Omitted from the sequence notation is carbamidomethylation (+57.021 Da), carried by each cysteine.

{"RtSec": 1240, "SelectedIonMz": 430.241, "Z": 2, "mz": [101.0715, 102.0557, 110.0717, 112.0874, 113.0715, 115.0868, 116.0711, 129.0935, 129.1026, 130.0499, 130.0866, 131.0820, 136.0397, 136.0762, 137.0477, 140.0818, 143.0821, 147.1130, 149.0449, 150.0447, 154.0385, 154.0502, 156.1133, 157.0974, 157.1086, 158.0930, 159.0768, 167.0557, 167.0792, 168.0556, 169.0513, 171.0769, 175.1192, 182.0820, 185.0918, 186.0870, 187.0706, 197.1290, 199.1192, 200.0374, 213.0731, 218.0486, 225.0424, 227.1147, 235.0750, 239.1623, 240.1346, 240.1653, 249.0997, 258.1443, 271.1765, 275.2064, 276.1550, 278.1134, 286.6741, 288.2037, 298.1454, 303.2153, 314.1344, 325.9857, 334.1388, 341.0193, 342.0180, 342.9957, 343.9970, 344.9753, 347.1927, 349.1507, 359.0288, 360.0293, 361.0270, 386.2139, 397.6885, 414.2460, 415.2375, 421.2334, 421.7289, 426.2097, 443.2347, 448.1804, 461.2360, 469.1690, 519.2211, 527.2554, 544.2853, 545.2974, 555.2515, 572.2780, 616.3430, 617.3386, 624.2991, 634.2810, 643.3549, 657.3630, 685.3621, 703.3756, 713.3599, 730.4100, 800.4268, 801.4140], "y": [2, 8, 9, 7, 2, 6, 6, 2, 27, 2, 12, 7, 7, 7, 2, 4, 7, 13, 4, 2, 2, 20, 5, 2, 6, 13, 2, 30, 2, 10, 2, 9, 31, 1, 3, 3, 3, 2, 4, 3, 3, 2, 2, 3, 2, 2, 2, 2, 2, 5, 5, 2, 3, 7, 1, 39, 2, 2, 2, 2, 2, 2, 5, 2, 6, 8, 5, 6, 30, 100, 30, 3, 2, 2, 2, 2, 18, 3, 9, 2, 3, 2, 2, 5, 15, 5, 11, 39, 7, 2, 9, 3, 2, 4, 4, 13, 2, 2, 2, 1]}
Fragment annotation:
y_1 +R	175.1192
y_2 +I	288.2037
y_5 +AGE	545.2974
y_6 +A	616.3430
y_7 +S	703.3756
b_4	386.2139
b_5 +G	443.2347
b_6 +E	572.2780
b_7 +I	685.3621
y_1-H2O	157.1086
y_1-NH3	158.0930
y_2-NH3	271.1765
b_2-NH3	227.1147
b_3-NH3	298.1454
b_5-NH3	426.2097
b_6-NH3	555.2515
a_5	415.2375
a_6	544.2853
a_7	657.3630
p-H2O 2+	421.2334
p-NH3 2+	421.7289
immonium E	102.0557
immonium R-NH3	112.0874
Top candidate: RSAAGEIR
Match confidence: 0.99
PTMs: none; Molecular formula: C34H62N14O12; Calculated mass: 858.4672 Da; Backbone bonds with an ion: 7 of 7

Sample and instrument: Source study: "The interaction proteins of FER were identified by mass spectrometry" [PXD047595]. The sample analysed here came from Arabidopsis thaliana. Recorded for this sample: genotype: FER-GFP transgenic; treatment: FER-GFP pull-down. The digesting enzyme was trypsin. MS instrument: Q Exactive Plus | fragmentation: HCD.